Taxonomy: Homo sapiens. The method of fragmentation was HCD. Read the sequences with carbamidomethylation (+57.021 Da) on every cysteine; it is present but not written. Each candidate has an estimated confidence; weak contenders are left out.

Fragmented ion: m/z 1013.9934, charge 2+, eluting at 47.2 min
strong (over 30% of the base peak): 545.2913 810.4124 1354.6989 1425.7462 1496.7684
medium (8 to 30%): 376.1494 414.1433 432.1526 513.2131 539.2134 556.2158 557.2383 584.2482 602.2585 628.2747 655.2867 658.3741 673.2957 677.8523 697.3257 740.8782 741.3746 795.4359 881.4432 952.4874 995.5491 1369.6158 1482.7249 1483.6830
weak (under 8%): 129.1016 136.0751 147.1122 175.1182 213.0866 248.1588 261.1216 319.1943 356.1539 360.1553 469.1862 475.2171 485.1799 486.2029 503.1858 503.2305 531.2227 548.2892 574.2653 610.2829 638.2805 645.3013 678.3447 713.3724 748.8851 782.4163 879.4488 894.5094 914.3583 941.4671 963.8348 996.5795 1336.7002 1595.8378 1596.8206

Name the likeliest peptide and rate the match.
1. (ac)-GTCAVAAPFDTVHIPEATK, probability 99%

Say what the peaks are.
y1-H2O 129.1016
y1 147.1122
y2 248.1588
y3 319.1943
int. PFD 360.1553
b4-H2O 414.1433
b4 432.1526
a5 503.2305
b5-H2O 513.2131
b5 531.2227
y5 545.2913
a6 574.2653
b6-H2O 584.2482
b6 602.2585
a7 645.3013
b7-H2O 655.2867
y6 658.3741
b7 673.2957
y12 2+ 677.8523
int. PFDTVH 697.3257
y13 2+ 713.3724
y14 2+ 748.8851
y7 795.4359
y8 894.5094
y9 995.5491
y12-H2O 1336.7002
y12 1354.6989
b13 1369.6158
y13 1425.7462
y14 1496.7684
y15 1595.8378

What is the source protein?
tRNA (uracil-5-)-methyltransferase homolog A (TRMT2A, Q8IZ69), residues 268 to 286.